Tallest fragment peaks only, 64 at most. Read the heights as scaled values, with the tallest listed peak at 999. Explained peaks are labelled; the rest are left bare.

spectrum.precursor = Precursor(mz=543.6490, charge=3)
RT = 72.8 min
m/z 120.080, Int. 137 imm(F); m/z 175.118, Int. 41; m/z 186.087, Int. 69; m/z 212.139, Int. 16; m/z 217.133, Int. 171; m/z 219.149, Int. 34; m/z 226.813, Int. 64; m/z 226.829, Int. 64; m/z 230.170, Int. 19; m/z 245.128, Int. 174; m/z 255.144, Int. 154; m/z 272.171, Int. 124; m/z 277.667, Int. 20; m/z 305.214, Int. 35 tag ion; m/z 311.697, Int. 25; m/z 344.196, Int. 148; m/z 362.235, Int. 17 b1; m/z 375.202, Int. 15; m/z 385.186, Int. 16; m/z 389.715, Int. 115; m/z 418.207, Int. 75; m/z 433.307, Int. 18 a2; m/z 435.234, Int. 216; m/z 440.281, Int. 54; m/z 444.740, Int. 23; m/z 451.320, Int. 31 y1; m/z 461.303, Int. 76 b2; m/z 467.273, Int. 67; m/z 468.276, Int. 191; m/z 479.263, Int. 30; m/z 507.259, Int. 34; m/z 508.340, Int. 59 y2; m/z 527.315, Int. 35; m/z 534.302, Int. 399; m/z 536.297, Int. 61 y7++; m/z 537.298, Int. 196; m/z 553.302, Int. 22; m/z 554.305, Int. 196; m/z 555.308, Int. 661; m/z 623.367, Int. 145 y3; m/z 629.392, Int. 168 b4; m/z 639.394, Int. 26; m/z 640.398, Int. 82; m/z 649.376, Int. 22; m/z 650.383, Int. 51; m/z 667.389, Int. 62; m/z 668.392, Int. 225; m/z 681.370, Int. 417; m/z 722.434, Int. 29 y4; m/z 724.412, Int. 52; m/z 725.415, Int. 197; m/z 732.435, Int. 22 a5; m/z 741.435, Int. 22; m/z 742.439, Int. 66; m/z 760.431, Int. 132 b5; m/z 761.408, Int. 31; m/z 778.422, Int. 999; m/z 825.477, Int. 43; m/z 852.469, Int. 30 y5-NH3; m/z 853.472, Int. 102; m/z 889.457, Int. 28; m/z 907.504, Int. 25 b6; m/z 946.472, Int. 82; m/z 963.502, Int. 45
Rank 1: [+304.2071]-GVPAMFVN[+0.9840]GK[+304.2071] (90%)
Chemical formula: C62[13C]14H123N13[15N]4O19S
Mass error: -0.1 ppm
Share of listed intensity explained: 14%
Bond coverage: 9 of 9
Measured neutral mass: 1627.925 Da

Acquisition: The peptides come from proteins digested with trypsin. Note that the instrument was Orbitrap Fusion Lumos.